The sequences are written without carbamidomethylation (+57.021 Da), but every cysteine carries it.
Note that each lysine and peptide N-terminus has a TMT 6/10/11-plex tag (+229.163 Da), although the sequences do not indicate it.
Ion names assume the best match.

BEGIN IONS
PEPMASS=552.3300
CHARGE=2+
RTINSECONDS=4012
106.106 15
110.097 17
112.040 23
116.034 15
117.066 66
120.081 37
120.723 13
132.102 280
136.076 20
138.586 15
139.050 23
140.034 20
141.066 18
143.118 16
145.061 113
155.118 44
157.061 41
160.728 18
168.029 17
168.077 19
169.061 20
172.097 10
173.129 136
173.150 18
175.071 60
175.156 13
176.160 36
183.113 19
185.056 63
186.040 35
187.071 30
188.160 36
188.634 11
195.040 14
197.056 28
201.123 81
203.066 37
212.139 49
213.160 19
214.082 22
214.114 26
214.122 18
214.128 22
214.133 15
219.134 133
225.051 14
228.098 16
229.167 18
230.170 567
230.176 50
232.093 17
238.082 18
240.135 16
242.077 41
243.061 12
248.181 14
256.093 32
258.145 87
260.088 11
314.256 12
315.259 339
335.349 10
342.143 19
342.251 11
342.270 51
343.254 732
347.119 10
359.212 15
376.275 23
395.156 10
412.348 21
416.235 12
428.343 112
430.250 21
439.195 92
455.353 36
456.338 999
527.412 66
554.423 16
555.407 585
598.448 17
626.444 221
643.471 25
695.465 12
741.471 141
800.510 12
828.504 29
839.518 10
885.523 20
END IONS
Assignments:
117.07: internal SG-CO
132.10: y1
145.06: internal SG
175.07: internal N(+0.98)S-CO
185.06: internal N(+0.98)S-H2O
187.07: internal AN(+0.98)
201.12: y2-H2O
203.07: internal N(+0.98)S
213.16: internal IV
214.08: internal SGS-H2O
219.13: y2
230.17: whole tag
232.09: internal SGS
242.08: internal N(+0.98)SG-H2O
258.15: y3-H2O
260.09: internal N(+0.98)SG
315.26: a1
343.25: b1
347.12: internal N(+0.98)SGS
428.34: a2
456.34: b2
527.41: a3
555.41: b3
598.45: a4
626.44: b4
741.47: b5
800.51: a6
828.50: b6
885.52: b7
Candidates: {"IIVAN(+0.98)SGSL": "99%"}
PTMs: deamidation on N5 | Chemical formula: C46[13C]4H87N10[15N]O16 | Mass error: +1.6 ppm | Backbone bonds with an ion: 8 of 8 | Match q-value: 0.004 | Measured neutral mass: 1102.645 Da

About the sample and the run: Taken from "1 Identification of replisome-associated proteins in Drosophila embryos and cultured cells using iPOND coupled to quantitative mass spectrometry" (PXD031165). The biological material was derived from Drosophila melanogaster. EdU pulse (about 10 min) or thymidine chase (30 min), formaldehyde fixation, click biotinylation, streptavidin capture; trypsin digestion, TMT10plex labelling, MudPIT LC-MS/MS on Exploris 480 (embryos) or Q Exactive HF (S2 cells), Proteome Discoverer search results. Sample conditions: material: whole embryos; time: 3-5 h after egg laying (post-MZT); extract: iPOND streptavidin pull-down of EdU-labelled nascent chromatin; multiplexed conditions: EdU pulse and thymidine chase replicates. The sample was digested using trypsin. Fragmentation: HCD.